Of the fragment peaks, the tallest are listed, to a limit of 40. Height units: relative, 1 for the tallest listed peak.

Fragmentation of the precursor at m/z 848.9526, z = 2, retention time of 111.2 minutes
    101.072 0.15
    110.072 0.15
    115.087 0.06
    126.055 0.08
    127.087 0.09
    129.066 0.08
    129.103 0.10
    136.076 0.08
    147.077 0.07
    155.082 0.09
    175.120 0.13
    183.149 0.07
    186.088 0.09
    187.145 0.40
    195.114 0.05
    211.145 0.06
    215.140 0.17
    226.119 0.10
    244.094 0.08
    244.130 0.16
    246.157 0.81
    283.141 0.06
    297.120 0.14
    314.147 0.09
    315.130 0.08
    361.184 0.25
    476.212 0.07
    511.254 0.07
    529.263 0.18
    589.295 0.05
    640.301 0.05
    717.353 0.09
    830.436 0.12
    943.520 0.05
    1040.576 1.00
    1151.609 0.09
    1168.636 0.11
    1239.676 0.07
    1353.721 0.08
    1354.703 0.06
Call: TIENAQPILQIDN[Deamidated]AR (0.99)
Modifications: deamidation on N13
Calculated monoisotopic mass: 1695.8792 Da
Error: +6.8 ppm
Backbone bonds with an ion: 13 of 14
Observed mass: 1695.891 Da
Peak annotations:
| m/z | ion |
|---|---|
| 101.072 | Imm-Q |
| 175.120 | y1 |
| 183.149 | PI-CO internal |
| 186.088 | NA internal |
| 187.145 | a2 |
| 211.145 | PI internal |
| 215.140 | b2 |
| 226.119 | QP internal |
| 244.094 | EN internal |
| 246.157 | y2 |
| 297.120 | ENA-H2O internal |
| 314.147 | NAQ internal |
| 315.130 | ENA internal |
| 361.184 | y3 |
| 476.212 | y4 |
| 511.254 | b5-H2O |
| 529.263 | b5 |
| 589.295 | y5 |
| 640.301 | b6-NH3 |
| 717.353 | y6 |
| 830.436 | y7 |
| 943.520 | y8 |
| 1040.576 | y9 |
| 1151.609 | y10-NH3 |
| 1168.636 | y10 |
| 1239.676 | y11 |
| 1353.721 | y12 |

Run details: The sample was sourced from Homo sapiens. Experimental condition: material: stimulated saliva; extract: LysC and trypsin digest; method: nano-LC C18 reversed phase, Q Exactive HF, top12 DDA HCD. The fragmentation method was HCD.